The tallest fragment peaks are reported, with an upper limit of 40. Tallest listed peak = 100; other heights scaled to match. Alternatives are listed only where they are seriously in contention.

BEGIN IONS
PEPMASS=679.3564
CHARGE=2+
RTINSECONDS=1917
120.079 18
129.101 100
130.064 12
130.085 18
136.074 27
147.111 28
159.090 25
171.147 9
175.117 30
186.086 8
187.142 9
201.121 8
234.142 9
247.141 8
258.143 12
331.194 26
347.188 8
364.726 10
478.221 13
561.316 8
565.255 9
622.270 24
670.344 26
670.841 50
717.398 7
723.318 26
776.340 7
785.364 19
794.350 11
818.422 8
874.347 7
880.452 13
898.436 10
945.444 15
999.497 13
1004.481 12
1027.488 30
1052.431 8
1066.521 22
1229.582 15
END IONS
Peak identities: y_1 = 147.111; y_3 = 347.188; y_5 = 561.316; y_7 = 717.398; y_8 = 880.452; y_10 = 1066.521; y_11 = 1229.582; b_4 = 478.221; b_8 = 898.436; y_1-H2O = 129.101; y_1-NH3 = 130.085; y_2-H2O = 258.143; parent-H2O++ = 670.344; parent-NH3++ = 670.841; immonium Y = 136.074
First choice: KYADYGVTLAEK 0.99
PTMs: none
Molecular formula: C62H96N14O20
Mass error: +4.2 ppm
Intensity explained: 50%
Bonds covered: 8 of 11
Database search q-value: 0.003
Observed mass: 1356.698 Da
Order not fixed by the main ion series: A3-D4, G6-V7, A10-E11

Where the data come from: Protease: trypsin. The experiment used Orbitrap Fusion Lumos as its mass spectrometer.